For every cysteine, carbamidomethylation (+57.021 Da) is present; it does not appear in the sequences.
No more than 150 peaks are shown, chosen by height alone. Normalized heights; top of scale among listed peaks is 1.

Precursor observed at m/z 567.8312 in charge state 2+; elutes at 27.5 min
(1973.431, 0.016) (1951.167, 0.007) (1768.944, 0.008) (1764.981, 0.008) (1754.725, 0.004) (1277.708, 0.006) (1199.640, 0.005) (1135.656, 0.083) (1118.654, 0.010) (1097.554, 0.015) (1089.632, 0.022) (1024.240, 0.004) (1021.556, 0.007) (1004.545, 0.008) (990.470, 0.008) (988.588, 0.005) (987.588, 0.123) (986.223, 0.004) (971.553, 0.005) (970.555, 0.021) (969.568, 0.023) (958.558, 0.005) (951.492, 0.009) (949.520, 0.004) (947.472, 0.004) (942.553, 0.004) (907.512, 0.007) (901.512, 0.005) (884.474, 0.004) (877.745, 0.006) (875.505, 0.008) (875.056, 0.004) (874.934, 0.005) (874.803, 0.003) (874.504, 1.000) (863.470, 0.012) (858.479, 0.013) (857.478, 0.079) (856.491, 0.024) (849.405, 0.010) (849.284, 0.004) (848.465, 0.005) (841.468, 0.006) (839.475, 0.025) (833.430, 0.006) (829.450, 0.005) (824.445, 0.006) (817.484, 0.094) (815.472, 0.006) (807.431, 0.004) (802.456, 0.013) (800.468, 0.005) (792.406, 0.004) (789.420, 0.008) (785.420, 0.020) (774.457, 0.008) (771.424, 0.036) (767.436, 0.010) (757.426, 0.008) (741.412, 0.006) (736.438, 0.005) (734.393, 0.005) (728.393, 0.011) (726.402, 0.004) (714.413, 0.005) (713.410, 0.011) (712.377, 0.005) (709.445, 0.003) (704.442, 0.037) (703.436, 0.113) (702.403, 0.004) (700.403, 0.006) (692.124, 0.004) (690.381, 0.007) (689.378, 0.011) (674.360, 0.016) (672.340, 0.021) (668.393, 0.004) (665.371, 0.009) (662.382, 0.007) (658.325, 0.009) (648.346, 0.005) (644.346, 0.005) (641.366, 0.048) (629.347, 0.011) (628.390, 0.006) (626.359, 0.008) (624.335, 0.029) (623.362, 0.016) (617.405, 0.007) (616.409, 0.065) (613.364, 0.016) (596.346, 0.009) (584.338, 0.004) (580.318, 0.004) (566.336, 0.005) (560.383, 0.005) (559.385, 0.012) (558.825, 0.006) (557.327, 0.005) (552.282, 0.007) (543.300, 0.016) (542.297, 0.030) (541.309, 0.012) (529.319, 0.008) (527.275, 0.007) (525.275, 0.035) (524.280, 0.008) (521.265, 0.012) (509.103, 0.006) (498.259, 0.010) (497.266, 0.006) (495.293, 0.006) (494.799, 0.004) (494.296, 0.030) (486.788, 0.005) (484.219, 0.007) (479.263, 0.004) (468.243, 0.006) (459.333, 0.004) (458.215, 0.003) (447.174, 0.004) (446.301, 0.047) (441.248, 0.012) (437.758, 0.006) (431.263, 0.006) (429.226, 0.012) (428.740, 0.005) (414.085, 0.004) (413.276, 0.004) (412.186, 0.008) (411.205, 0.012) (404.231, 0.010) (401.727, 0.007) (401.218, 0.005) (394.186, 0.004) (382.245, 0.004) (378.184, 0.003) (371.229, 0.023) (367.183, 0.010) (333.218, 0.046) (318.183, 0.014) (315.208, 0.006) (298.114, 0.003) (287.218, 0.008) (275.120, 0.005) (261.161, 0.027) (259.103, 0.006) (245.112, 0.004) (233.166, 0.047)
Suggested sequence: FLGNSGLLVSK (very high, 98%)
Modified residues: none; Elemental formula: C52H87N13O15; Theoretical neutral mass: 1133.6445 Da; Share of listed intensity explained: 64%; Bond coverage: 9 of 10; Precursor neutral mass: 1133.648 Da
Peak labels:
- a2, 233.166
- internal-GNS, 259.103
- b2, 261.161
- y3-18, 315.208
- b3, 318.183
- y3, 333.218
- internal-SGLL, 371.229
- internal-LLVS, 413.276
- y9^2, 437.758
- y4, 446.301
- y10^2, 494.296
- y10^2 13C, 494.799
- precursor-18^2, 558.825
- y5, 559.385
- y5 13C, 560.383
- y6, 616.409
- b7-17, 672.340
- y7, 703.436
- y7 13C, 704.442
- a8, 774.457
- b8-17, 785.420
- b8, 802.456
- y8, 817.484
- y9-18, 856.491
- y9-17, 857.478
- y9-17 13C, 858.479
- y9, 874.504
- b9, 901.512
- y10-18, 969.568
- y10, 987.588
- y10 13C, 988.588

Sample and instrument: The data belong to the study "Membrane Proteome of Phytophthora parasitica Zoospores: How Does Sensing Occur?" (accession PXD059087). Derived from Phytophthora nicotianae. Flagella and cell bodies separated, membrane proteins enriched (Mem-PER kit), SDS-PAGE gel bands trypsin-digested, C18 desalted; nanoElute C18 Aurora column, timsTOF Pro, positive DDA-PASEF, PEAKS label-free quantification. Sample conditions: material: zoospore flagella membrane fraction; time: zoospore stage; medium: V8 liquid medium, then 2% water agar for 7 days, zoospores released in water; extract: membrane-enriched (Mem-PER), SDS-PAGE gel band in-gel tryptic digest. The enzyme used for digestion was trypsin. MS instrument: timsTOF Pro.